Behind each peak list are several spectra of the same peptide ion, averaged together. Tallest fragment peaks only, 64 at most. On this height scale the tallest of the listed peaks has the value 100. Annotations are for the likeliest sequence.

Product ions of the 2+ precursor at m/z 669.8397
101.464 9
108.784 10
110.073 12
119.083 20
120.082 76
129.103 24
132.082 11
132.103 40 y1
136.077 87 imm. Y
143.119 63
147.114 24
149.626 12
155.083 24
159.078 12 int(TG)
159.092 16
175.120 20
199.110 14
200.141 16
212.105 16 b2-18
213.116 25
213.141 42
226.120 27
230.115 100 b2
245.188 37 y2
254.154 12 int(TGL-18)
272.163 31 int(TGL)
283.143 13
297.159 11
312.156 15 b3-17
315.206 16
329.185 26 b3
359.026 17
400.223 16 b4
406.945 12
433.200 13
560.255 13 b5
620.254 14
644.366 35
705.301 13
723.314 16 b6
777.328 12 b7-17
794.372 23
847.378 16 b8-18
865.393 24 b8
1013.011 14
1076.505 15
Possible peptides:
* TQVAC[Carbamidomethyl]YAAATGLI (99%)
Modifications: carbamidomethylation on C5 | Chemical formula: C58H95N15O19S | Calculated monoisotopic mass: 1337.6649 Da | Explained intensity: 43% | Bond coverage: 8 of 12 | From protein: Regulatory protein SdiA (sdiA, P07026) | Protein positions: 228-240 | Organism: Escherichia coli | Order not shown by the fragments: T1-Q2, A9-G11

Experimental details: The sample comes from Escherichia coli. The fragments were produced by HCD.